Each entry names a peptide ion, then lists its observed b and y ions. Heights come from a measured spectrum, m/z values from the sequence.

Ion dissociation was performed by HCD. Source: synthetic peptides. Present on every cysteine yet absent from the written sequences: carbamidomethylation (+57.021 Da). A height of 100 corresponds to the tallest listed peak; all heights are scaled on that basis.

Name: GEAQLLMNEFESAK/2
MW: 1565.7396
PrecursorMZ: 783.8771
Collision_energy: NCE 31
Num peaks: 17
147.113 7 y1
187.071 38 b2
218.150 4 y2
258.108 25 b3
305.182 18 y3
386.167 14 b4
434.225 11 y4
499.251 19 b5
581.293 16 y5
612.335 7 b6
710.336 10 y6
824.378 40 y7
955.419 91 y8
1068.503 100 y9
1181.587 50 y10
1309.646 5 y11
1380.683 3 y12

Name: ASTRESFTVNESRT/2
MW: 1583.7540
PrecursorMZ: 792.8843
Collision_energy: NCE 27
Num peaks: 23
159.076 4 b2
363.199 100 y3
416.225 17 b4
492.241 5 y4
545.268 13 b5
606.284 14 y5
611.789 5 b11^2
632.300 5 b6
655.305 4 b12^2
663.326 5 y11^2
705.353 16 y6
713.850 15 y12^2
733.355 81 b13^2
779.368 11 b7
806.400 27 y7
880.416 10 b8
953.469 11 y8
979.484 20 b9
1040.501 25 y9
1093.527 13 b10
1169.543 33 y10
1222.570 65 b11
1309.602 6 b12

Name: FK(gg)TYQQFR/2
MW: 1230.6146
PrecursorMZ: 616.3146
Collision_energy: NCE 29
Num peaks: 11
175.119 7 y1
322.187 6 y2
390.214 13 b2
450.246 10 y3
491.261 6 b3
542.780 14 y7^2
578.305 10 y4
741.368 25 y5
782.383 2 b5
842.416 100 y6
1084.553 6 y7

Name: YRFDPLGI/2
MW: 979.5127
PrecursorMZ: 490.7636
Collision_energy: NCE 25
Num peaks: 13
132.102 28 y1
189.123 83 y2
291.637 4 b4^2
302.207 1 y3
320.172 2 b2
340.164 12 b5^2
396.706 5 b6^2
399.260 6 y4
425.216 12 b7^2
582.267 39 b4
679.320 34 b5
792.404 100 b6
849.425 49 b7

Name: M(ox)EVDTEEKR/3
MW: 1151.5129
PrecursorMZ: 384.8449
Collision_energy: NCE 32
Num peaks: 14
175.119 100 y1
216.632 13 y3^2
277.085 6 b2
281.153 7 y4^2
303.214 74 y2
331.677 69 y5^2
376.154 9 b3
389.190 55 y6^2
432.257 84 y3
438.725 21 y7^2
503.246 7 y8^2
561.299 57 y4
662.347 33 y5
777.374 43 y6

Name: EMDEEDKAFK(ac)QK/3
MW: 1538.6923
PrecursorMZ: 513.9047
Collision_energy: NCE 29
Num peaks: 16
147.113 9 y1
261.090 1 b2
275.171 5 y2
296.676 1 y4^2
396.242 7 y6^2
445.277 14 y3
453.756 16 y7^2
518.277 22 y8^2
582.798 24 y9^2
592.345 19 y4
640.312 100 y10^2
663.382 19 y5
705.832 10 y11^2
791.477 4 y6
906.504 4 y7
1035.547 1 y8

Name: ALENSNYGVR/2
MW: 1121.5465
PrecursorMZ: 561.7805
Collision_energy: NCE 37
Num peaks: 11
175.119 45 y1
185.128 59 b2
274.187 8 y2
331.209 36 y3
494.272 27 y4
608.315 25 y5
695.347 47 y6
792.352 16 b7
809.390 88 y7
938.433 100 y8
1051.517 2 y9

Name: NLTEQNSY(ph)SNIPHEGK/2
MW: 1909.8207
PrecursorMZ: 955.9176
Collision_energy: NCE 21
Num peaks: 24
204.134 3 y2
228.134 6 b2
333.177 3 y3
458.225 2 b4
470.236 2 y4
567.289 100 y5
586.283 6 b5
680.373 6 y6
700.326 2 b6
727.309 3 y12^2
787.358 2 b7
791.830 11 y13^2
842.354 31 y14^2
854.354 7 b14^2
881.448 9 y8
898.896 3 y15^2
1030.388 3 b8
1117.420 3 b9
1124.477 3 y9
1211.509 8 y10
1231.463 5 b10
1325.552 12 y11
1344.547 60 b11
1453.611 3 y12

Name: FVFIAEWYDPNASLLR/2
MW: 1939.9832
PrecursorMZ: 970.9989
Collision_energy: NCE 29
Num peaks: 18
175.119 6 y1
247.144 40 b2
288.203 1 y2
394.213 45 b3
488.319 6 y4
507.297 7 b4
578.334 5 b5
673.399 1 y6
707.376 6 b6
770.452 100 y7
885.479 25 y8
893.456 4 b7
1048.542 44 y9
1234.621 41 y10
1363.664 28 y11
1434.701 33 y12
1547.785 5 y13
1694.854 3 y14

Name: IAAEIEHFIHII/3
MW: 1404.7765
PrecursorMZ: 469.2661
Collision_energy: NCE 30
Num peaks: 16
132.102 32 y1
185.128 60 b2
245.186 54 y2
382.245 26 y3
385.208 11 b4
390.232 11 y6^2
454.753 11 y7^2
511.295 27 y8^2
575.816 18 y9^2
581.306 25 b10^2
611.335 80 y10^2
646.854 100 y11^2
779.456 28 y6
908.499 22 y7
911.462 47 b8
1021.583 15 y8

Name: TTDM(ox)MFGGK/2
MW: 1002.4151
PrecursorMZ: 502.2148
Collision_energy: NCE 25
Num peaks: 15
147.113 5 y1
203.103 43 b2
204.134 4 y2
261.156 18 y3
318.130 4 b3
401.167 7 y7^2
408.224 13 y4
451.691 25 y8^2
465.165 3 b4
539.265 14 y5
596.205 2 b5
686.300 17 y6
743.274 1 b6
801.327 100 y7
902.375 18 y8

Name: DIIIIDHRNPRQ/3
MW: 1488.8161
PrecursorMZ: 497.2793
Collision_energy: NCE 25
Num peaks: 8
229.118 15 b2
342.202 6 b3
404.220 16 y6^2
455.286 2 b4
461.734 4 y7^2
518.276 22 y8^2
574.818 55 y9^2
631.360 100 y10^2

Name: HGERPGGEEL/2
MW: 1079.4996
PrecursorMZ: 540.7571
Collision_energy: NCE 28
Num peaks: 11
132.102 6 y1
195.088 17 b2
410.688 17 b8^2
475.210 67 b9^2
480.231 11 b4
601.283 11 y6
757.384 11 y7
820.370 11 b8
886.427 22 y8
943.448 100 y9
949.412 11 b9